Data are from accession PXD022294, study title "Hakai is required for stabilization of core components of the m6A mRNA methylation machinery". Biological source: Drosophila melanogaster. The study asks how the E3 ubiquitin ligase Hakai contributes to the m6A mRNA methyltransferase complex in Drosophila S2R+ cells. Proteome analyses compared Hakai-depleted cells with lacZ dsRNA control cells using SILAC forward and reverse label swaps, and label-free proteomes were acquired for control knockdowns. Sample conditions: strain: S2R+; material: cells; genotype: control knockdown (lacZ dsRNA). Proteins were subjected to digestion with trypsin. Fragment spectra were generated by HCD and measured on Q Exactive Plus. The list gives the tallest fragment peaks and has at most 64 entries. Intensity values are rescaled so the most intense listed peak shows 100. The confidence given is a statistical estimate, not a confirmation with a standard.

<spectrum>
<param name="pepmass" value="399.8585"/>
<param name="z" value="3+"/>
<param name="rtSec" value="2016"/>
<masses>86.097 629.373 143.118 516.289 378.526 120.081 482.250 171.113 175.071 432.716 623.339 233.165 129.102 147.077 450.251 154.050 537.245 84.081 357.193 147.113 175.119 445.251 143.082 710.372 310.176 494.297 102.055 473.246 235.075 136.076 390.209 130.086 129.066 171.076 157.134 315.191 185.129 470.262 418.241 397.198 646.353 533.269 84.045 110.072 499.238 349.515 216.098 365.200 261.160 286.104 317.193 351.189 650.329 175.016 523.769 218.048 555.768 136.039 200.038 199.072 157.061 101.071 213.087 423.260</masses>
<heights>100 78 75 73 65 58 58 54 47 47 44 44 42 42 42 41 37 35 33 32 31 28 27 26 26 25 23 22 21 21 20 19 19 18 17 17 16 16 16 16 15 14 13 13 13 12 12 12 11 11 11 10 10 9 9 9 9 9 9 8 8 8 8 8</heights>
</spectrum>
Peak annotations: [(84.08, "immonium K-NH3"), (86.10, "immonium L/I"), (171.08, "b2-CH4SO"), (175.12, "y1"), (235.08, "b2"), (365.20, "y6-CH4SO^2"), (378.53, "prec-CH4SO^3"), (397.20, "y6^2"), (418.24, "y3"), (432.72, "y7^2"), (450.25, "y8-CH4SO^2"), (473.25, "y8-H2O^2"), (482.25, "y8^2"), (523.77, "y9-CH4SO^2"), (533.27, "y4"), (555.77, "y9^2"), (646.35, "y5")]
Best match: SM[Oxidation]VAM[Oxidation]LDKDR
Certainty: almost certain
Modified residues: oxidation on M2 and oxidation on M5; Elemental formula: C47H84N14O18S2; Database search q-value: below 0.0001; Protein match: Calpain-B (CalpB, Q9VT65); Location: 803-812; Protein's organism: Drosophila melanogaster; Measured neutral mass: 1196.554 Da
Likely co-fragmented peptide: AVIAQAAR/2 at m/z 400.24, with b2 171.11, y3 317.19, y4 445.25, y5 516.29, y6 629.37